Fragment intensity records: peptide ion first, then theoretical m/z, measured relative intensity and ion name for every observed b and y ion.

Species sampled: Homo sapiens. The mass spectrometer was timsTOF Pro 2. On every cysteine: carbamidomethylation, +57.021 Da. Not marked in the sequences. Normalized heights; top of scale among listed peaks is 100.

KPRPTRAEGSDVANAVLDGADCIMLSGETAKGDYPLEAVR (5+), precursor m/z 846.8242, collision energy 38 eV
'775.9053' '100.00' <b(15)(2+)>; '740.3868' '59.18' <b(14)(2+)>; '598.3126' '58.59' <b(11)(2+)>; '918.9617' '56.20' <y(17)(2+)>; '683.3653' '55.62' <b(13)(2+)>; '342.7056' '54.44' <y(6)(2+)>; '975.5037' '49.71' <y(18)(2+)>; '647.8467' '46.75' <b(12)(2+)>
'825.4395' '46.75' <b(16)(2+)>; '1147.6106' '43.19' <y(10)>; '796.8994' '40.82' <y(15)(2+)>; '1019.5156' '39.06' <y(9)>; '1113.0325' '37.28' <y(20)(2+)>; '1319.6954' '36.69' <y(12)>; '574.3090' '34.91' <y(10)(2+)>; '753.3834' '32.54' <y(14)(2+)>
'1061.0378' '30.76' <b(21)(2+)>; '847.4672' '30.18' <y(7)>; '1148.5510' '28.39' <y(21)(2+)>; '345.2245' '27.81' <y(3)>; '1055.5190' '27.22' <y(19)(2+)>; '853.4414' '26.03' <y(16)(2+)>; '684.4039' '22.49' <y(6)>; '939.4951' '18.35' <b(18)(2+)>
'1291.1173' '18.35' <y(24)(2+)>; '382.2561' '17.16' <b(3)>; '1506.7294' '17.16' <b(29)(2+)>; '294.1792' '16.56' <y(5)(2+)>; '1218.6477' '16.56' <y(11)>; '609.8275' '15.98' <y(11)(2+)>; '881.9816' '15.98' <b(17)(2+)>; '962.4942' '15.98' <y(8)>
'474.2671' '13.61' <y(4)>; '1177.0618' '13.61' <y(22)(2+)>; '1197.5952' '13.61' <b(23)(2+)>; '968.0058' '8.87' <b(19)(2+)>; '736.4576' '7.10' <b(6)>; '660.3513' '6.51' <y(12)(2+)>; '1003.5244' '6.51' <b(20)(2+)>; '1234.5752' '6.51' <y(23)(2+)>
'1340.6515' '6.51' <y(25)(2+)>; '1505.7594' '6.51' <y(14)>; '1592.7915' '6.51' <y(15)>; '468.7723' '5.92' <b(8)(2+)>; '587.3511' '5.92' <y(5)>; '1141.0531' '5.92' <b(22)(2+)>

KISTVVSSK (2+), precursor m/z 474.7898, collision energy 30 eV
'707.3934' '100.00' <y(7)>; '529.3344' '83.74' <b(5)>; '234.1448' '81.25' <y(2)>; '242.1863' '67.48' <b(2)>; '321.1768' '57.52' <y(3)>; '620.3614' '56.25' <y(6)>; '820.4775' '56.25' <y(8)>; '420.2453' '53.76' <y(4)>
'519.3137' '53.76' <y(5)>; '628.4028' '41.26' <b(6)>; '802.4669' '37.50' <b(8)>

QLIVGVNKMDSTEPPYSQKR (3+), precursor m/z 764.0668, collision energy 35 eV
'438.2403' '100.00' <y(7)(2+)>; '968.4833' '76.27' <y(17)(2+)>; '778.4206' '53.32' <y(6)>; '875.4734' '47.51' <y(7)>; '654.3149' '37.92' <y(11)(2+)>; '1025.0253' '32.50' <y(18)(2+)>; '242.1499' '27.91' <b(2)>; '518.3045' '27.49' <y(4)>
'756.8900' '25.42' <b(14)(2+)>; '355.2340' '24.17' <b(3)>; '596.8015' '24.17' <y(10)(2+)>; '1105.5636' '23.33' <y(9)>; '1307.6227' '23.33' <y(11)>; '431.2725' '22.91' <y(3)>; '341.1876' '22.50' <y(5)(2+)>; '1286.6772' '22.08' <b(12)>
'502.7616' '21.67' <y(8)(2+)>; '890.4384' '21.25' <y(15)(2+)>; '918.9491' '20.42' <y(16)(2+)>; '593.3184' '20.00' <b(11)(2+)>; '553.2855' '18.33' <y(9)(2+)>; '454.3024' '17.92' <b(4)>; '549.8024' '17.50' <b(10)(2+)>; '1415.7198' '13.75' <b(13)>
'303.2139' '13.33' <y(2)>; '610.3923' '12.92' <b(6)>; '852.5302' '12.08' <b(8)>; '1098.5975' '11.25' <b(10)>; '840.9041' '10.83' <y(14)(2+)>; '389.7140' '10.42' <y(6)(2+)>; '1081.5674' '10.42' <y(19)(2+)>; '1192.5957' '10.00' <y(10)>
'681.3679' '9.17' <y(5)>; '719.8352' '8.75' <y(12)(2+)>; '1185.6296' '7.92' <b(11)>; '1004.5160' '5.42' <y(8)>; '1566.7581' '4.58' <y(13)>; '983.5707' '4.17' <b(9)>; '1438.6631' '4.17' <y(12)>

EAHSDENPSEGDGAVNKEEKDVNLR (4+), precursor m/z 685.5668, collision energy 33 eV
'736.3968' '100.00' <y(13)(2+)>; '622.8333' '90.19' <y(10)(2+)>; '1130.6165' '74.51' <y(9)>; '501.3144' '63.72' <y(4)>; '873.4789' '51.95' <y(7)>; '930.4583' '51.95' <y(17)(2+)>; '616.3413' '49.02' <y(5)>; '672.3675' '49.02' <y(11)(2+)>
'822.4210' '48.05' <y(15)(2+)>; '886.9423' '47.07' <y(16)(2+)>; '565.8118' '46.07' <y(9)(2+)>; '707.8860' '44.12' <y(12)(2+)>; '1002.5214' '35.30' <y(8)>; '338.1459' '33.33' <b(3)>; '783.2904' '32.35' <b(7)>; '978.9847' '28.44' <y(18)(2+)>
'425.1779' '24.51' <b(4)>; '669.2474' '22.55' <b(6)>; '402.2459' '20.59' <y(3)>; '540.2049' '11.77' <b(5)>; '501.7644' '9.80' <y(8)(2+)>; '793.9103' '9.80' <y(14)(2+)>; '1244.6593' '9.80' <y(10)>

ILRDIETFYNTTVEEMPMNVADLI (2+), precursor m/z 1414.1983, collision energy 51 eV
'1562.7440' '100.00' <y(14)>; '872.4546' '95.02' <y(8)>; '1261.5803' '89.99' <y(11)>; '1132.5377' '67.48' <y(10)>; '841.4778' '62.50' <b(7)>; '740.4301' '57.52' <b(6)>; '1151.6095' '54.98' <b(9)>; '988.5462' '52.49' <b(8)>
'1360.6487' '52.49' <y(12)>; '1003.4951' '25.00' <y(9)>; '1566.8163' '25.00' <b(13)>; '1676.7870' '25.00' <y(15)>